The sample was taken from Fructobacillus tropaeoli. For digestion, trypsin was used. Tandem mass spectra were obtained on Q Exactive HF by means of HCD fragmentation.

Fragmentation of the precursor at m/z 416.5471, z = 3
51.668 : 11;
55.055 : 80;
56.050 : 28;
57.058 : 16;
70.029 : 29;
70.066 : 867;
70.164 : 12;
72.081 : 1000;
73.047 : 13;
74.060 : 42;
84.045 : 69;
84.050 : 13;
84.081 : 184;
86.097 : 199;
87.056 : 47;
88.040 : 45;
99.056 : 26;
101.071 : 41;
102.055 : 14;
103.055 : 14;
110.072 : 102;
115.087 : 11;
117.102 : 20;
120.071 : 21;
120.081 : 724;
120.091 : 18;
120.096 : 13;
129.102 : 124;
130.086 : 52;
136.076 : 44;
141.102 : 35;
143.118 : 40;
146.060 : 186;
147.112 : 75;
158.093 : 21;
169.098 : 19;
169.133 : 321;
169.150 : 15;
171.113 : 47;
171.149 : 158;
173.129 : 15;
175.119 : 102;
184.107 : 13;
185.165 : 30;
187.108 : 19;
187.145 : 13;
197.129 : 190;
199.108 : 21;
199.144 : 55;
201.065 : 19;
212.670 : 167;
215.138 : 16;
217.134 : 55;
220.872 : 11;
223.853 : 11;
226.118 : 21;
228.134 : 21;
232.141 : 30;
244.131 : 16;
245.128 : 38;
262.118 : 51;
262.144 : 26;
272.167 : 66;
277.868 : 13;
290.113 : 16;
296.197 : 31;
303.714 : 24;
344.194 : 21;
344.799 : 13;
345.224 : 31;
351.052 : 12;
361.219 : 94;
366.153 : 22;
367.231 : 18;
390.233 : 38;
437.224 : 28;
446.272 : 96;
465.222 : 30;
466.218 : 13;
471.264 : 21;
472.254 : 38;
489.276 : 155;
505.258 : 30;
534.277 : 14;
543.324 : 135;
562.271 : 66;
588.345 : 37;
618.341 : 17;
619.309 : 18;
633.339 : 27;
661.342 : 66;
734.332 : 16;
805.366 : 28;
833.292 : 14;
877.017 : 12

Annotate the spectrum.
70.066 (P immonium), 72.081 (V immonium), 74.060 (y1^2), 84.081 (K-NH3 immonium), 87.056 (N immonium), 88.040 (D immonium), 120.081 (F immonium), 129.102 (y1-H2O), 130.086 (y1-NH3), 143.118 (int. VA-CO), 147.112 (y1), 171.113 (int. VA), 171.149 (int. VV-CO), 187.108 (y3-NH3^2), 199.144 (int. VV), 217.134 (a2), 244.131 (y2-H2O), 245.128 (b2), 262.144 (y2), 296.197 (int. PVV), 344.194 (b3), 367.231 (int. PVVA), 390.233 (y3), 505.258 (y4), 619.309 (y5), 734.332 (y6), 805.366 (y7)

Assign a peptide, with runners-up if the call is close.
FPVVADNDKDK
Certainty: 99%
Competing matches: none
Further peaks fit a co-eluting peptide: VPHGGGGVVQSVR (3+, m/z 416.90): 175.119 (y1), 197.129 (b2), 361.219 (y3), 489.276 (y4), 562.271 (b7), 588.345 (y5), 661.342 (b8)